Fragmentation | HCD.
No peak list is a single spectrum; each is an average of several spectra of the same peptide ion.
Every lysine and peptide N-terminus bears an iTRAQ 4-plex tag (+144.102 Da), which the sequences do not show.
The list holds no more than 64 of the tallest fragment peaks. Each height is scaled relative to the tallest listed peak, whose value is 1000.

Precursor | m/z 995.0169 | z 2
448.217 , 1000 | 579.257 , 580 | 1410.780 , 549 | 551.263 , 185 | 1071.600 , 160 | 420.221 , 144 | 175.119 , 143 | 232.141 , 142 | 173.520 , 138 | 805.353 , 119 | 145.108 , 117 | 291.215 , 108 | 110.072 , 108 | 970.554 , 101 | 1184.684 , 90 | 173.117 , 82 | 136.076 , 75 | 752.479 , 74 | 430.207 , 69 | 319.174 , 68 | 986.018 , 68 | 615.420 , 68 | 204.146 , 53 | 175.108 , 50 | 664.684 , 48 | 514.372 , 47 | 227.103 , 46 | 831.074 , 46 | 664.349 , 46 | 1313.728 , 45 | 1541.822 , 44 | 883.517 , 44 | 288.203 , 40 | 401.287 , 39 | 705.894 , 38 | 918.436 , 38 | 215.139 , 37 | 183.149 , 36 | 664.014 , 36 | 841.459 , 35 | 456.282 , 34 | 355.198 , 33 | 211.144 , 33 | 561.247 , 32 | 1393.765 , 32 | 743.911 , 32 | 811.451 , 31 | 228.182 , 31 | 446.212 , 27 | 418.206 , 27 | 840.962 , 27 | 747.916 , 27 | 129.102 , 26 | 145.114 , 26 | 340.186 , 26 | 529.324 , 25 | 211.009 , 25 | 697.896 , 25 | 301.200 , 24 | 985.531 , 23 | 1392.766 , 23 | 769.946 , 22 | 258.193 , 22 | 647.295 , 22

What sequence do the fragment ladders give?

The precursor ion at m/z 995.0169 carries charge 2+, so its neutral mass is 1988.019 Da.

From the C-terminus, the y series, with water plus one proton (19.018) as its origin:
y1 175.119: +156.101 = R
y2 288.203: +113.084 = L/I
y3 401.287: +113.084 = L/I
y4 514.372: +113.085 = L/I
y5 615.420: +101.048 = T
y6 752.479: +137.059 = H
y7 883.517: +131.038 = M
y8 970.554: +87.037 = S
y9 1071.600: +101.046 = T
y10 1184.684: +113.084 = L/I
y11 1313.728: +129.044 = E
y12 1410.780: +97.052 = P
y13 1541.822: +131.042 = M
Remainder from the last y ion to MH+: 447.20 = a gap that this step does not resolve

b ladder as read from the N-terminus, with a proton (1.007) as the base:
b1 232.141: +231.134 = S with the terminal +144.10
b2 319.174: +87.033 = S
b3 448.217: +129.043 = E
b4 579.257: +131.040 = M
b6 805.353: +226.096 = a mass that would fit E + P
b7 918.436: +113.083 = L/I

The peptide in the match is SSEMPELTSMHTLLLR, at 1988.019 Da by calculation. The ladders do not distinguish L from I.

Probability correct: 99%
Ion assignments:
| m/z | ion |
|---|---|
| 448.217 | b3 |
| 579.257 | b4 |
| 1410.780 | y12 |
| 551.263 | a4 |
| 1071.600 | y9 |
| 420.221 | a3 |
| 175.119 | y1 |
| 232.141 | b1 |
| 805.353 | b6 |
| 145.108 | cleaved tag |
| 110.072 | imm(H) |
| 970.554 | y8 |
| 1184.684 | y10 |
| 752.479 | y6 |
| 430.207 | b3-H2O |
| 319.174 | b2 |
| 986.018 | precursor-H2O++ |
| 615.420 | y5 |
| 204.146 | a1 |
| 514.372 | y4 |
| 227.103 | internal PE |
| 1313.728 | y11 |
| 1541.822 | y13 |
| 883.517 | y7 |
| 288.203 | y2 |
| 401.287 | y3 |
| 705.894 | y12++ |
| 918.436 | b7 |
| 215.139 | internal LT |
| 561.247 | b4-H2O |
| 1393.765 | y12-NH3 |
| 340.186 | internal PEL |
| 1392.766 | y12-H2O |